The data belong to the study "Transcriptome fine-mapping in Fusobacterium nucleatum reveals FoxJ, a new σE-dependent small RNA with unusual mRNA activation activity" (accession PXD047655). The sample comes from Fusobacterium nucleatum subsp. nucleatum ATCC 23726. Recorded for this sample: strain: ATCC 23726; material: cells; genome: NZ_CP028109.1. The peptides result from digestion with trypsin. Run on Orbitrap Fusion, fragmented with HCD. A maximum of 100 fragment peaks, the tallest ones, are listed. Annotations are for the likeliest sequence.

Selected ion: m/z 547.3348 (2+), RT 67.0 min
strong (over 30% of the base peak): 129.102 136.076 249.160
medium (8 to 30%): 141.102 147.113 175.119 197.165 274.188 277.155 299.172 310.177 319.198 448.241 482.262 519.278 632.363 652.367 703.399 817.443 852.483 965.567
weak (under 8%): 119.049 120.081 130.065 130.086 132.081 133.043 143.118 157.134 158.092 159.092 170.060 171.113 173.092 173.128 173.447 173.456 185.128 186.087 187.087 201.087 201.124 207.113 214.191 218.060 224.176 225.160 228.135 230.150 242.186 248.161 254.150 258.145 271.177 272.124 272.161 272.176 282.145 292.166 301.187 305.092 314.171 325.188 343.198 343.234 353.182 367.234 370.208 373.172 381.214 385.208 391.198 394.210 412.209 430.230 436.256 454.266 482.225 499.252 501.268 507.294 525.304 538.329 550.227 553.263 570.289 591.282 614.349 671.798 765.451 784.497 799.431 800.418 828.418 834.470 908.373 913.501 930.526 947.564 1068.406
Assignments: y1 +K 147.11; y2 +Y 310.18; y3 +A 381.21; y4 +T 482.26; y6 +GL 652.37; y7 +I 765.45; y8 +S 852.48; y9 +L 965.57; b2 +KL 242.19; b8 784.50; b9 +Y 947.56; y1-H2O 129.10; y1-NH3 130.09; y2-H2O 292.17; y8-H2O 834.47; b2-H2O 224.18; b2-NH3 225.16; b9-NH3 930.53; a2 214.19; p-H2O(2+) 538.33; internal GLT-H2O 254.15; internal SIG 258.15; internal GLT 272.16; internal GLTA 343.20; Imm-Y 136.08
Ranked matches:
#1 KLSIGLTAYK	50%
#2 KISIGLTAYK	50%
Leucine and isoleucine cannot be told apart here.